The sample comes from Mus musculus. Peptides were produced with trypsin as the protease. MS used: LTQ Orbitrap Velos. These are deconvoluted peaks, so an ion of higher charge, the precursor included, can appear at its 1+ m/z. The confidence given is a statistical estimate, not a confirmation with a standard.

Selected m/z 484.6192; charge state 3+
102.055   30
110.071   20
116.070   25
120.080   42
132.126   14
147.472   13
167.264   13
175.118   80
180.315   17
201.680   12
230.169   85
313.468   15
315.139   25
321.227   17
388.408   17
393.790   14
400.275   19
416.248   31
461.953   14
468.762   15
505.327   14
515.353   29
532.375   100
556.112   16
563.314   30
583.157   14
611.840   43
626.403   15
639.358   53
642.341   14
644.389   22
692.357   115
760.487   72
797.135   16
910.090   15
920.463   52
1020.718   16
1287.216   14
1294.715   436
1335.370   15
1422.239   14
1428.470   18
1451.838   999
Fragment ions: 175.118 (y1 +R), 532.375 (y2 +K(+229.16)), 760.487 (y4 +VE), 416.248 (b1 +(+229.16)-W), 563.314 (b2 +F), 692.357 (b3 +E), 920.463 (b5 +VE), 639.358 (b6^2 +K(+229.16)), 515.353 (y2-17), 644.389 (y3-17), 1451.838 (p), 102.055 (imm(E)), 120.080 (imm(F)), 230.169 (tag ion)
Candidates, best first:
1) (+229.16)-WFEVEK(+229.16)R (very strong, 98%)
Mods: a TMT 6/10/11-plex tag on the N-terminus and a TMT 6/10/11-plex tag on K6; Elemental formula: C63[13C]8H108N14[15N]2O16; Error: +1.3 ppm; Intensity explained: 66%; Protein: Dedicator of cytokinesis protein 4 (Dock4, P59764); Protein positions: 1464-1470; Organism: Mus musculus; Neutral mass: 1450.836 Da; Order not shown by the fragments: V4-E5